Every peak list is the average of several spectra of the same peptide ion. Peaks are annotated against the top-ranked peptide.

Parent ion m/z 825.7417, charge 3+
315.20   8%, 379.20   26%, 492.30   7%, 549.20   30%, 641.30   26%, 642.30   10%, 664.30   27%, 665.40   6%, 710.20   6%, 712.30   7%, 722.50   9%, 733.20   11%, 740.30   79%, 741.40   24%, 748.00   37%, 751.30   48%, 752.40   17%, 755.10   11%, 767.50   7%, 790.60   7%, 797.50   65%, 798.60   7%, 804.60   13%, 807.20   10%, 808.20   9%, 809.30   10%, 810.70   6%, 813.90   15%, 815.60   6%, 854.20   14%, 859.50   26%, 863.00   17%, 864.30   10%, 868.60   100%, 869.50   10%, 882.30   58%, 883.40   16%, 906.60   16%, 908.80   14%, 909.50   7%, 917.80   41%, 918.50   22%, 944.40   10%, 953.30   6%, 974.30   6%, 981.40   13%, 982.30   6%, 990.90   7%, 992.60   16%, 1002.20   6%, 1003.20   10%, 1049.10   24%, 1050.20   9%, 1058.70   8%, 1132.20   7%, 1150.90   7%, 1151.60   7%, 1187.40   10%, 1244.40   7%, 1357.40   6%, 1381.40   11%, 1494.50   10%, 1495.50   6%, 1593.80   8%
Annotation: 379.20 (y3), 492.30 (y4), 549.20 (y5), 641.30 (b6), 642.30 (b6 13C), 664.30 (y6), 665.40 (y6 13C), 710.20 (y13-H2O 2+), 712.30 (a7), 733.20 (y7-H2O), 740.30 (b7), 741.40 (b7 13C), 748.00 (b14 2+), 751.30 (y7), 752.40 (y7 13C), 767.50 (y14-H2O 2+), 797.50 (b15 2+), 809.30 (b8-H2O), 859.50 (y16-H2O 2+), 863.00 (b16 2+), 864.30 (y8-H2O), 868.60 (y16 2+), 882.30 (y8), 883.40 (y8 13C), 906.60 (b17 2+), 917.80 (y17 2+), 974.30 (y18 2+), 981.40 (y9), 982.30 (y9 13C), 992.60 (b19 2+), 1003.20 (y19 2+), 1049.10 (b20 2+), 1058.70 (y20-H2O 2+), 1132.20 (y21 2+), 1150.90 (b22 2+), 1593.80 (b15)
Proposed peptide: LVEEGIVSPNDLDLVMSDGLGM[Oxidation]R [confident, 99%]
PTMs: oxidation on M22
Elemental formula: C104H175N27O38S2
Theoretical neutral mass: 2474.2033 Da
Cleavages seen: 13 of 22
Organism: Rattus norvegicus

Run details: Organism(s): Rattus norvegicus. Precursor fragmentation: CID. Fragment m/z values are accurate only to about 0.5.